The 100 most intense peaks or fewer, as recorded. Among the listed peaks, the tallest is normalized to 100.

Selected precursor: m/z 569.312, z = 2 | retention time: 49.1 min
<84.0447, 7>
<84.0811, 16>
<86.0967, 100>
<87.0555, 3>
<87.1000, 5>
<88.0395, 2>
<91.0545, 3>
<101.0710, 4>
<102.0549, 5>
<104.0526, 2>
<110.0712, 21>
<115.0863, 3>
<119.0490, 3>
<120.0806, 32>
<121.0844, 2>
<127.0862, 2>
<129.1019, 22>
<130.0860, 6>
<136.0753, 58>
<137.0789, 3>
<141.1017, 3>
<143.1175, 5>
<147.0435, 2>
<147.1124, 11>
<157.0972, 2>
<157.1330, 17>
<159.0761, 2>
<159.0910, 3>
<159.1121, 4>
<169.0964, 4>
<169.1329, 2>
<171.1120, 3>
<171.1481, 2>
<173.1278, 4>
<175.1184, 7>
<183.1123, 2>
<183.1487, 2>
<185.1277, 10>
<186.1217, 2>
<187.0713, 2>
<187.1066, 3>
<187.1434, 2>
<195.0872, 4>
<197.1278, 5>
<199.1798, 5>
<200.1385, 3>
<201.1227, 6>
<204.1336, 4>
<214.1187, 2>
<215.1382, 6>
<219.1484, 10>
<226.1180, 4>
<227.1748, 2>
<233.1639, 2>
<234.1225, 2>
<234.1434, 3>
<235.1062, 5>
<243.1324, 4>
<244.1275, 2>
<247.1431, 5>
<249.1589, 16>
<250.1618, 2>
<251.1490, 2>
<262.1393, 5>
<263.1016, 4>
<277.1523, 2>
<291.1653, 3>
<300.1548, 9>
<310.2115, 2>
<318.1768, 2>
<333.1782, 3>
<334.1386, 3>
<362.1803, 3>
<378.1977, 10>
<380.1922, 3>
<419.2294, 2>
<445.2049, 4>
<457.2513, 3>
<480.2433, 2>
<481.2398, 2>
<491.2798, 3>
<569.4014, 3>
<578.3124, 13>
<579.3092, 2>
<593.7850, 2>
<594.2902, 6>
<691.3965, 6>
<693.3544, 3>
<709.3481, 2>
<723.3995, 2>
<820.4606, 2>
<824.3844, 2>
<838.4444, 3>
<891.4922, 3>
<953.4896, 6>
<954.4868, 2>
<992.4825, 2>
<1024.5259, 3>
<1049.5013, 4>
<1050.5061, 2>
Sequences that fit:
1) LADFISISGSK (confidence 99%)
Modifications: none
Chemical formula: C51H84N12O17
Share of listed intensity explained: 46%
From protein: Uncharacterized protein (PHATRDRAFT_19901, B7FXQ3)
Protein positions: 575-585
Species: Phaeodactylum tricornutum
Neutral mass: 1136.609 Da
Order taken from the database: none
Explained peaks: 86.0967 is imm. L/I, 120.0806 is imm. F, 129.1019 is y1-H2O, 157.1330 is a2, 84.0811 is imm. K-NH3, 578.3124 is y6, 147.1124 is y1, 185.1277 is b2, 378.1977 is y4, 300.1548 is b3, 953.4896 is y9, 691.3965 is y7, 130.0860 is y1-NH3, 87.1000 is imm. L/I M+1, 291.1653 is y3, 1024.5259 is y10, 234.1434 is y2, 491.2798 is y5, 334.1386 is ADF internal, 88.0395 is imm. D, 954.4868 is y9 M+1, 820.4606 is y8-H2O, 121.0844 is imm. F M+1

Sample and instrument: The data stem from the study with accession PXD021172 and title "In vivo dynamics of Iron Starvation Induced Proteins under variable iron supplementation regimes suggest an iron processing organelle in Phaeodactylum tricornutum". The sample under study is from Phaeodactylum tricornutum. Digestion was done with trypsin. Spectra from Q Exactive Plus.